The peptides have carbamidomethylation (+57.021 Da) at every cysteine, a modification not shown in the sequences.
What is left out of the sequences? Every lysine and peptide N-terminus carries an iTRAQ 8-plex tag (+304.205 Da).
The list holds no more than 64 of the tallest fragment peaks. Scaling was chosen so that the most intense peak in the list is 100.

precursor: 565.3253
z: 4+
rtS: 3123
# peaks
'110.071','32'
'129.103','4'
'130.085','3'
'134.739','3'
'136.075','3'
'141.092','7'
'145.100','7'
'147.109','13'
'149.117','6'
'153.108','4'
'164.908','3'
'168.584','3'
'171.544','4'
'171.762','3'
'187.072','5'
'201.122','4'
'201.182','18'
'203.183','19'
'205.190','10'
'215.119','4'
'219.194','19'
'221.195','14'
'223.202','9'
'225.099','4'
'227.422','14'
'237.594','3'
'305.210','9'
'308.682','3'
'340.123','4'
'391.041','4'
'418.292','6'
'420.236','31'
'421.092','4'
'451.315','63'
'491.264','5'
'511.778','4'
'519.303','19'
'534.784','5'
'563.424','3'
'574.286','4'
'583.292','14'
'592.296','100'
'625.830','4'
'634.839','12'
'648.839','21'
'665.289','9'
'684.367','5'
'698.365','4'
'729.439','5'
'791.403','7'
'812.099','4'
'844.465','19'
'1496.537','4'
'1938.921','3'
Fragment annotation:
110.07 → imm. H
305.21 → tag ion
340.12 → int DHS
420.24 → b1
451.32 → y1
491.26 → b6^2
519.30 → b2
534.78 → b7^2
583.29 → b8-H2O^2
592.30 → b8^2
648.84 → b9^2
698.37 → b10^2
729.44 → b4
791.40 → b12^2
844.47 → b5
Leading candidate: DVPIDHSDLVADLLK
Certainty: very strong
Formula: C87[13C]14H168N24[15N]2O31
Bonds covered: 11 of 14

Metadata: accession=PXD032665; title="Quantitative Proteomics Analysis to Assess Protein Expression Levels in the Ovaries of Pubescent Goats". Material from Capra hircus was analysed. Sample conditions: strain: Anhui white goat; material: ovary; itraq mix: prepubertal and pubertal ovaries. Protein digestion was performed with trypsin. For these measurements the instrument was Q Exactive HF.